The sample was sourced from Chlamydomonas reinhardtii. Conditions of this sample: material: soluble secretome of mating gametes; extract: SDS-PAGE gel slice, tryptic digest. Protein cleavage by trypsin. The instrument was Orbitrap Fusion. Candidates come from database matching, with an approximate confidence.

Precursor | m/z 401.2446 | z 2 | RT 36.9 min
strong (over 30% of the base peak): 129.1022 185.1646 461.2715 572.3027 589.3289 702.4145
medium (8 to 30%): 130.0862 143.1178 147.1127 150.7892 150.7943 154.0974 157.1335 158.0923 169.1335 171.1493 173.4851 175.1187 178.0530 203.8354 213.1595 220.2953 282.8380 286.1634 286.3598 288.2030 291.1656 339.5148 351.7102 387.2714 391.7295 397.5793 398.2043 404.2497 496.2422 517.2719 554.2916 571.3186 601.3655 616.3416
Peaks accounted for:
ion	m/z
y1-H2O	129.1022
y1-NH3	130.0862
y1	147.1127
a2	185.1646
b2	213.1595
y6-H2O 2+	286.1634
y3	291.1656
y7 2+	351.7102
y4	404.2497
y5	461.2715
y6-H2O	571.3186
y6-NH3	572.3027
y6	589.3289
y7	702.4145
Leading candidate: VLQGLGSK (99%)
PTMs: none
Elemental formula: C35H64N10O11
Matched intensity: 62%
Backbone bonds with an ion: 6 of 7
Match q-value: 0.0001
Protein: Importin N-terminal domain-containing protein (CHLRE_02g084650v5, A0A2K3E0S6)
Location: 187-194
Species: Chlamydomonas reinhardtii
Observed mass: 800.475 Da
Order not shown by the fragments: G6-S7